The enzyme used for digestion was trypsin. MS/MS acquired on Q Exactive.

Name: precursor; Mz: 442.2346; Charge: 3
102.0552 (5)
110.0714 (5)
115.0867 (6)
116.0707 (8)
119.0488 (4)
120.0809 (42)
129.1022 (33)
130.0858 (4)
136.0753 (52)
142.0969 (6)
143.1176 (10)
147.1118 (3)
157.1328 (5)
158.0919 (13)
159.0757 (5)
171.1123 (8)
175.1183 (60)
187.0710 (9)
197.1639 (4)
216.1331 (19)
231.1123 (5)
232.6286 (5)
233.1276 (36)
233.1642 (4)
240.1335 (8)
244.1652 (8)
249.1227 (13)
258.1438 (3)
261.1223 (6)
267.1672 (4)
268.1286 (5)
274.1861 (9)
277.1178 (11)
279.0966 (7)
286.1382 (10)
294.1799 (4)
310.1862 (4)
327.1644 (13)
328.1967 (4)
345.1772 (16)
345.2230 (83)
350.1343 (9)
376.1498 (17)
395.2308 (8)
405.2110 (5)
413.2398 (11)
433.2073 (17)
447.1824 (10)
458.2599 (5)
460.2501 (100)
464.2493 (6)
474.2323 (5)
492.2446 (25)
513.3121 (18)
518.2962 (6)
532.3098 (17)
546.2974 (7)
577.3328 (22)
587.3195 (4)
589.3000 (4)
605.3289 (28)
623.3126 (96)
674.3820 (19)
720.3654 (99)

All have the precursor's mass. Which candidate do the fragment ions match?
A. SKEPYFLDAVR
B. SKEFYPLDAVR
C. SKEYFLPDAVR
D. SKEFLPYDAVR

It is D, SKEFLPYDAVR.

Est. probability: 0.99
Assignments: [(102.06, "Imm-E"), (120.08, "Imm-F"), (136.08, "Imm-Y"), (143.12, "internal AV-CO"), (158.09, "y1-NH3"), (159.08, "internal DA-CO"), (171.11, "internal AV"), (175.12, "y1"), (187.07, "internal DA"), (216.13, "b2"), (233.13, "internal PY-CO"), (240.13, "internal KE-H2O"), (249.12, "internal EF-CO"), (258.14, "internal KE"), (261.12, "internal PY"), (274.19, "y2"), (277.12, "internal EF"), (279.10, "internal YD"), (286.14, "internal DAV"), (327.16, "b3-H2O"), (328.20, "y3-NH3"), (345.18, "b3"), (345.22, "y3"), (350.13, "internal YDA"), (376.15, "internal PYD"), (405.21, "internal KEF"), (447.18, "internal PYDA"), (460.25, "y4"), (464.25, "a4"), (474.23, "b4-H2O"), (492.24, "b4"), (518.30, "internal KEFL"), (577.33, "a5"), (587.32, "b5-H2O"), (605.33, "b5"), (623.31, "y5"), (720.37, "y6")]